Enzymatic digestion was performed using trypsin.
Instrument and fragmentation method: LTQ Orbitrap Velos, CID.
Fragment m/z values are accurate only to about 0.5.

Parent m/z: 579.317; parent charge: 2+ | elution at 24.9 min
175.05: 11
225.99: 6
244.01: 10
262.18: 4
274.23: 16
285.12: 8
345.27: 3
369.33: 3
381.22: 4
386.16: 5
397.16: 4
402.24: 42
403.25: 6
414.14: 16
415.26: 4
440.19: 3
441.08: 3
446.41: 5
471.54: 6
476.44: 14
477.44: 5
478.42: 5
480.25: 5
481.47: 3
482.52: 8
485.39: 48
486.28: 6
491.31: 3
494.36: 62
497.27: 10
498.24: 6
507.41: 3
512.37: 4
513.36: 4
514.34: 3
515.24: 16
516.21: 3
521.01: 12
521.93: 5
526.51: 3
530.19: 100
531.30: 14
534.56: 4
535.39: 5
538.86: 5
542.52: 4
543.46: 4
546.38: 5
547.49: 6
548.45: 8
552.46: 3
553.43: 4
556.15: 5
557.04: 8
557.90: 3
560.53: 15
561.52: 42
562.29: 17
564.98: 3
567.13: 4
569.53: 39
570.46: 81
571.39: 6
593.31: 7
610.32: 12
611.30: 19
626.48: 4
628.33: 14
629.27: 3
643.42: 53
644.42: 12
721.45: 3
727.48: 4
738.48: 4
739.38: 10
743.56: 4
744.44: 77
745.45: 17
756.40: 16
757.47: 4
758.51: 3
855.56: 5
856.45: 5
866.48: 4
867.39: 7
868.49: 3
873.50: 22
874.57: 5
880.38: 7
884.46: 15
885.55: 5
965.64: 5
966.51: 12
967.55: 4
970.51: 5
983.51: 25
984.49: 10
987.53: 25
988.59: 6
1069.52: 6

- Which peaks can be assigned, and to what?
  175.05 = y1 | 274.23 = y2 | 402.24 = y3 | 530.19 = y4 | 643.42 = y5 | 744.44 = y6 | 873.50 = y7 | 987.53 = y8 | 494.36 = y8++ | 285.12 = b3 | 414.14 = b4 | 515.24 = b5 | 628.33 = b6 | 756.40 = b7 | 884.46 = b8 | 983.51 = b9 | 855.56 = y7-H2O | 970.51 = y8-NH3 | 485.39 = y8-H2O++ | 521.01 = y9-H2O++ | 397.16 = b4-NH3 | 497.27 = b5-H2O | 610.32 = b6-H2O | 611.30 = b6-NH3 | 738.48 = b7-H2O | 739.38 = b7-NH3 | 866.48 = b8-H2O | 867.39 = b8-NH3 | 966.51 = b9-NH3 | 386.16 = a4 | 570.46 = prec-H2O++ | 403.25 = y3 isotope | 415.26 = b4 isotope | 516.21 = b5 isotope | 531.30 = y4 isotope | 629.27 = b6 isotope | 644.42 = y5 isotope | 745.45 = y6 isotope | 757.47 = b7 isotope | 868.49 = b8-NH3 isotope | 874.57 = y7 isotope | 885.55 = b8 isotope | 967.55 = b9-NH3 isotope | 984.49 = b9 isotope | 988.59 = y8 isotope

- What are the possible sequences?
  VANETLQQVR
Estimated probability: 0.99
Other possibilities: none

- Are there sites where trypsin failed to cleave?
  No.

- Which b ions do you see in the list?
  b3, b4, b5, b6, b7, b8 and b9.